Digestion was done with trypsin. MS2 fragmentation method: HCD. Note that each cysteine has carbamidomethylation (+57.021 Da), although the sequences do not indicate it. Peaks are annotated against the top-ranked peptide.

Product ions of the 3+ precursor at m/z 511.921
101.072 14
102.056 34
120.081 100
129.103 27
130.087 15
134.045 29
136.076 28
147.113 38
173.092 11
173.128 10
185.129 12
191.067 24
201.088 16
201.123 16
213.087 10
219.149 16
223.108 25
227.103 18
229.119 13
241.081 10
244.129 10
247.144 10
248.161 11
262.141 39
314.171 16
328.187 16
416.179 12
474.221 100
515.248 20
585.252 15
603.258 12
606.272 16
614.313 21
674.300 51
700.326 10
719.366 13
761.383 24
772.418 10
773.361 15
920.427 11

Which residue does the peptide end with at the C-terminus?
Lysine, K.

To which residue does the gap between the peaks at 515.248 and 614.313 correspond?
The spacing of 99.065 matches valine (V), whose residue mass is 99.068.

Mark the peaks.
147.113 is y(1)+, 262.141 is y(2)+, 474.221 is y(4)+, 603.258 is y(5)+, 674.300 is y(6)+, 773.361 is y(7)+, 920.427 is y(8)+, 416.179 is b(4)+, 515.248 is b(5)+, 614.313 is b(6)+, 761.383 is b(7)+, 129.103 is y(1)-H2O+, 130.087 is y(1)-NH3+, 244.129 is y(2)-H2O+, 585.252 is y(5)-H2O+, 173.092 is internal AE-CO, 201.088 is internal AE, 201.123 is internal EV-CO, 213.087 is internal PD, 219.149 is internal VF-CO, 227.103 is internal EP, 229.119 is internal EV, 247.144 is internal VF, 328.187 is internal EVV, 101.072 is immonium Q, 102.056 is immonium E, 120.081 is immonium F

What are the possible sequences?
TGQEVVFVAEPDN(deam)K [0.99]

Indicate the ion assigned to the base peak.
That's y(4)+ at m/z 474.221, in other words the last 4 residues (PDNK), charge 1+.

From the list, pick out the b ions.
b4, b5, b6 and b7.

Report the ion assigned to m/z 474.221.
m/z 474.221, ion y(4)+, the last 4 residues (PDNK), charge 1+.